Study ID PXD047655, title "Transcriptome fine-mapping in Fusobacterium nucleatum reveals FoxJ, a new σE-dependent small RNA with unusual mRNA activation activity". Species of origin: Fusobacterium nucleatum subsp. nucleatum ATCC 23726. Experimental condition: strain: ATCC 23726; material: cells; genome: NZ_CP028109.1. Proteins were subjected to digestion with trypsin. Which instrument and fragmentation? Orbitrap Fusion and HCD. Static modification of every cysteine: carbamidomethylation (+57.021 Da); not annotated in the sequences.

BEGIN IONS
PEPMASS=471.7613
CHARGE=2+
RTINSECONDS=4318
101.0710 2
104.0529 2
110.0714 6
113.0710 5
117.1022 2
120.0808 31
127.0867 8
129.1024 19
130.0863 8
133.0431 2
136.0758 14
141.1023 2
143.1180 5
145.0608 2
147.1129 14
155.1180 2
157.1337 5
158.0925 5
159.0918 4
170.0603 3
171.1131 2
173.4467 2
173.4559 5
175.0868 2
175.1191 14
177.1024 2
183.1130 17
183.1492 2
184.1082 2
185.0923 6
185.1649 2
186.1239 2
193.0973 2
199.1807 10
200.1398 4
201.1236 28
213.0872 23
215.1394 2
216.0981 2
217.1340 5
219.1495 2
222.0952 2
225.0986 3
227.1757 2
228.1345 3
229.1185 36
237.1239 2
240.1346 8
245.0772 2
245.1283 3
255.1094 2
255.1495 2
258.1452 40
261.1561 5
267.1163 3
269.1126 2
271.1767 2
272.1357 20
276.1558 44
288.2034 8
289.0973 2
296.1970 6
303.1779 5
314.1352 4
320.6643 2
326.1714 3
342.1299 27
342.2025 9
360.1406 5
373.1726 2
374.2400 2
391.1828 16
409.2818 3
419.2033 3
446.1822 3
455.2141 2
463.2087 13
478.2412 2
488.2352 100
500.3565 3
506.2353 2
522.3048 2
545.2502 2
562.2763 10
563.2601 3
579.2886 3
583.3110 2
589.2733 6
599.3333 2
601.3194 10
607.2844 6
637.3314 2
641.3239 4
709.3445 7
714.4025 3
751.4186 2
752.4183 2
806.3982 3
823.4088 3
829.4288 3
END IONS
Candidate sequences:
* LDLIPDEK - 0.99
Precursor mass error: +1.1 ppm | Explained intensity: 55% | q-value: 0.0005 | Protein: Ribosome biogenesis GTPase YqeH (yqeH, D5RCM8) | Location: 104-111 | Order taken from the database: none
Fragment assignments: 488.2352 = y4; 276.1558 = y2; 258.1452 = y2-H2O; 229.1185 = b2; 201.1236 = a2; 342.1299 = int. PDE; 213.0872 = int. PD; 129.1024 = y1-H2O; 391.1828 = y3; 147.1129 = y1; 199.1807 = int. LI-CO; 601.3194 = y5; 342.2025 = b3; 130.0863 = y1-NH3; 185.0923 = int. PD-CO; 829.4288 = y7; 326.1714 = int. IPD; 714.4025 = y6; 373.1726 = y3-H2O; 455.2141 = int. IPDE; 245.0772 = int. DE; 227.1757 = int. LI; 583.3110 = y5-H2O